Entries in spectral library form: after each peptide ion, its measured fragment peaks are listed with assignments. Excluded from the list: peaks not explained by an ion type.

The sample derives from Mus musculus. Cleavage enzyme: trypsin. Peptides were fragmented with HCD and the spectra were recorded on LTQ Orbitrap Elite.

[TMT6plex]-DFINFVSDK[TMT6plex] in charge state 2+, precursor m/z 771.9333
(120.081 19) = imm. F
(230.171 100) = cleaved tag
(317.202 41) = a1
(345.196 47) = b1
(376.276 76) = y1
(464.269 28) = a2
(492.267 36) = b2
(578.334 25) = y3
(605.352 23) = b3
(719.395 26) = b4
(866.466 17) = b5
Match confidence: 99%

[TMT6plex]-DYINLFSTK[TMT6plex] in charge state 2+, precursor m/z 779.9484
(120.081 6) = imm. F
(136.076 6) = imm. Y
(200.140 6) = int(IN-CO)
(228.134 8) = int(IN)
(230.171 77) = cleaved tag
(345.197 100) = b1
(376.276 31) = y1
(391.197 5) = int(YIN)
(477.324 19) = y2
(480.266 42) = a2
(508.261 66) = b2
(564.356 28) = y3
(593.351 18) = a3
(621.345 32) = b3
(707.393 13) = a4
(711.425 25) = y4
(735.388 67) = b4
(820.478 16) = a5
(824.509 11) = y5
(848.473 27) = b5
(938.551 14) = y6
(967.542 6) = a6
(995.541 12) = b6
(1051.633 4) = y7
(1064.565 4) = b7-H2O
(1214.697 4) = y8
Match confidence: 99%

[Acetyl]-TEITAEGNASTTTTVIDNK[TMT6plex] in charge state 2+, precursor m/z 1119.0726
(102.055 19) = imm. E
(173.091 12) = int(TA)
(197.128 18) = int(IT-H2O)
(215.139 12) = int(IT)
(230.170 69) = cleaved tag
(243.108 7) = int(GNA)
(255.097 100) = b2-H2O
(273.109 23) = b2
(358.197 16) = a3
(376.275 26) = y1
(386.193 24) = b3
(469.228 62) = b4-H2O
(473.292 9) = y2-NH3
(487.243 26) = b4
(490.318 74) = y2
(540.267 20) = b5-H2O
(605.352 36) = y3
(718.429 36) = y4
(817.512 11) = y5
(918.550 16) = y6
(1019.591 14) = y7
(1308.730 8) = y10
Match confidence: 99%

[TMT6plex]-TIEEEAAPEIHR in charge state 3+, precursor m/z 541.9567
(102.055 41) = imm. E
(110.071 100) = imm. H
(175.119 73) = y1
(230.170 88) = cleaved tag
(331.216 38) = b1
(444.301 37) = b2
(554.303 40) = y4
(573.347 55) = b3
(651.357 63) = y5
(702.390 83) = b4
(831.427 71) = b5
Match confidence: 99%

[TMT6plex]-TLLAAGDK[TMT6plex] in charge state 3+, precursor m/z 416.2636
(230.170 64) = cleaved tag
(303.224 27) = a1
(331.218 57) = b1
(376.275 62) = y1
(426.290 7) = b2-H2O
(444.302 100) = b2
(491.303 19) = y2
(529.394 10) = a3
(548.324 43) = y3
(557.386 74) = b3
(619.360 12) = y4
(628.424 29) = b4
Match confidence: 99%